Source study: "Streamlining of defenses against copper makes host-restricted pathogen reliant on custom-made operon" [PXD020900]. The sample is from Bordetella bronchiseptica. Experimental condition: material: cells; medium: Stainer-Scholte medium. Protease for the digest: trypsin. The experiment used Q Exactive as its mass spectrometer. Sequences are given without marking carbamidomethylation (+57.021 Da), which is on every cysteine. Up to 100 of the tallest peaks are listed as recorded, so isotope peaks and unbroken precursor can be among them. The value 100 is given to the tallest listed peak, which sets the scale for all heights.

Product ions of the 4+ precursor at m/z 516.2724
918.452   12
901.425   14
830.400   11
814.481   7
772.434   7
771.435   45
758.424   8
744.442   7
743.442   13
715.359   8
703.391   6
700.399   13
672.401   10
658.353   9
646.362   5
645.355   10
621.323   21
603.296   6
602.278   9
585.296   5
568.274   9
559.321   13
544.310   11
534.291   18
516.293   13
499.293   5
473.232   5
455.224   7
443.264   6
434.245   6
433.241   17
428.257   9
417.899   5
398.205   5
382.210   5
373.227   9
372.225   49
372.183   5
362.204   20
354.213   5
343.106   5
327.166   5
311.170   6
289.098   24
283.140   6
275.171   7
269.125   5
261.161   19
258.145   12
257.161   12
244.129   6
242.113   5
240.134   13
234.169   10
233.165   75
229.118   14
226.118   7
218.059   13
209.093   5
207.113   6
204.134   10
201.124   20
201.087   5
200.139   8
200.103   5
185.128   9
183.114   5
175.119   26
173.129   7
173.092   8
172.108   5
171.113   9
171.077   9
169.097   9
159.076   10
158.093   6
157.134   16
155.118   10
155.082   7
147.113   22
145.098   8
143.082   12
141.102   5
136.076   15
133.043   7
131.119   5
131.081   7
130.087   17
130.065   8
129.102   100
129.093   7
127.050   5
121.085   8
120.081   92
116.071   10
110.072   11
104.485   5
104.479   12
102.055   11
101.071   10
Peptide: TGDKAEIDAKVEALSTASQK [confident, 99%]
PTMs: none
Elemental formula: C86H148N24O34
Backbone bonds with an ion: 11 of 19
From protein: Chaperone protein DnaK (dnaK, Q7WGI4)
Residues: 579-598
Species: Bordetella bronchiseptica
Residues the ladder does not order: T1-G2, D3-A5, D8-A9, K10-L14
Explained peaks: y1 147.11, y2 275.17, y3 362.20, y4 433.24, y5 534.29, y6 621.32, b2 159.08, b5 473.23, b6 602.28, b7 715.36, b9 901.43, y1-H2O 129.10, y1-NH3 130.09, y2-H2O 257.16, y2-NH3 258.15, y3-NH3 2+ 173.09, b5-H2O 455.22, a2 131.08, imm Q 101.07, imm E 102.06, y4 isotope 434.25
Probable co-eluting peptide: CGAALAALER (2+, m/z 516.27): y1 175.12, b2 218.06, b3 289.10, y5 559.32, y6 672.40, y7 743.44, y8 814.48